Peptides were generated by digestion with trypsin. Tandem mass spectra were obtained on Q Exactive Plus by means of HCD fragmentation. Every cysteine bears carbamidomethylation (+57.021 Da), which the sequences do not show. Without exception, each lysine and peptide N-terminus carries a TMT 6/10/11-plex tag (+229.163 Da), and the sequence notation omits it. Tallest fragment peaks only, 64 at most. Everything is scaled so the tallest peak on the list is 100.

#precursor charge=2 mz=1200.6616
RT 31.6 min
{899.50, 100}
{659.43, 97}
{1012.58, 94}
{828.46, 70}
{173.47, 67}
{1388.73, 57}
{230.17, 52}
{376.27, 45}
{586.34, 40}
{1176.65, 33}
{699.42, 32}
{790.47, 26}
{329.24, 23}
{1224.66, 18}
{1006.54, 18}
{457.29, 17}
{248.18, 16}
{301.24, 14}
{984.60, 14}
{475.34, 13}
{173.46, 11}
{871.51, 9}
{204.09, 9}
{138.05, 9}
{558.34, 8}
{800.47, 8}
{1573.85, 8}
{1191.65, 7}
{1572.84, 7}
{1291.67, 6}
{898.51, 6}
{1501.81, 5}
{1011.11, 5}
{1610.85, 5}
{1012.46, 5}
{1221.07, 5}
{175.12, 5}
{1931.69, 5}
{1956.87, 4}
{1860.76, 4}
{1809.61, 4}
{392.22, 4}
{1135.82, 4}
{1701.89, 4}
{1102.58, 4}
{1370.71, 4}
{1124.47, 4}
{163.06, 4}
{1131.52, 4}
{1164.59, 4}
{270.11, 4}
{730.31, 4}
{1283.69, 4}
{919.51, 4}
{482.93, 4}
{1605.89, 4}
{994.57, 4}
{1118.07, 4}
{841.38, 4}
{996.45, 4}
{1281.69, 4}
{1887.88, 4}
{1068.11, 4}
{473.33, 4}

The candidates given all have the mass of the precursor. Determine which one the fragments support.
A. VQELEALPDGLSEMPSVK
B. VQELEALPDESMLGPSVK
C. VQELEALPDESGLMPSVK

Selected: A, VQELEALPDGLSEMPSVK. A count of matched b and y ions gives 22 for A, 17 for B and 19 for C.

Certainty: high
Ions assigned:
intact tag	230.17
internal PDG	270.11
a1	301.24
b1	329.24
y1	376.27
b2	457.29
y2	475.34
a3	558.34
b3	586.34
y4	659.43
b4	699.42
y5	790.47
a5	800.47
b5	828.46
a6	871.51
b6	899.50
y6	919.51
a7	984.60
b7-18	994.57
y7	1006.54
b7	1012.58
y9	1176.65
precursor-18^2	1191.65
b9	1224.66
b10	1281.69
y10	1291.67
y11-18	1370.71
y11	1388.73
y12	1501.81
y13	1572.84
y13 isotope	1573.85
b13	1610.85
y14	1701.89